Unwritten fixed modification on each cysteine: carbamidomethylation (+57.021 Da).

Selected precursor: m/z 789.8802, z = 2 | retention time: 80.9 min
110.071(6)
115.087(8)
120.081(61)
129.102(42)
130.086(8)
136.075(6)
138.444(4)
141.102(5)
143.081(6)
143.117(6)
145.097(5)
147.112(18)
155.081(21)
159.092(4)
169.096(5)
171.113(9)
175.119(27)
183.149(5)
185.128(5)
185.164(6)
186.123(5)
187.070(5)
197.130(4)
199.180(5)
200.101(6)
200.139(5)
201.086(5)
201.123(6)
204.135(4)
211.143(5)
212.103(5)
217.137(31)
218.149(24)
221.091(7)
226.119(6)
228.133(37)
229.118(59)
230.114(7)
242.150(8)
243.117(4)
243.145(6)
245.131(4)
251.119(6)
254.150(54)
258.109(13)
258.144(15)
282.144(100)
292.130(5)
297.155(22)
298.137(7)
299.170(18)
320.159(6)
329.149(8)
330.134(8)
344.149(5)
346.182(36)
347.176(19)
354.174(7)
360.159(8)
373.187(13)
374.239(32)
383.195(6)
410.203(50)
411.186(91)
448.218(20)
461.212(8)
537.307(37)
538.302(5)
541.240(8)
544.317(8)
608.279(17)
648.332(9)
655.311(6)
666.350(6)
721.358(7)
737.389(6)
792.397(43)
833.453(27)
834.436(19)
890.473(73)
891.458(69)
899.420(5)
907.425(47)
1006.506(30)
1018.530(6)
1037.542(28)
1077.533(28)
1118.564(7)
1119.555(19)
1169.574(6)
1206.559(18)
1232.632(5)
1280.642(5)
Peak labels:
m/z 175.119: y1
m/z 346.182: y3
m/z 461.212: y4
m/z 608.279: y5
m/z 721.358: y6
m/z 792.397: y7
m/z 907.425: y8
m/z 1006.506: y9
m/z 1077.533: y10
m/z 1206.559: y11
m/z 245.131: b2
m/z 373.187: b3
m/z 1118.564: b10
m/z 655.311: b6-NH3
m/z 217.137: a2
m/z 120.081: imm(F)
Top candidate: MLQEAVDALFDNGR
Assignment confidence: 99%
Mods: none
Elemental formula: C67H107N19O23S
Matched intensity: 24%
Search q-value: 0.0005

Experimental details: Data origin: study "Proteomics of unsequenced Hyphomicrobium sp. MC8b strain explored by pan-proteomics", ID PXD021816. The sample comes from Hyphomicrobium sp. MC8b. Sample conditions: strain: MC8b; material: cells; medium: mineral minimal medium; time: exponential phase; genome: PRJEB40967. Digested with trypsin. Data were collected on Q Exactive HF.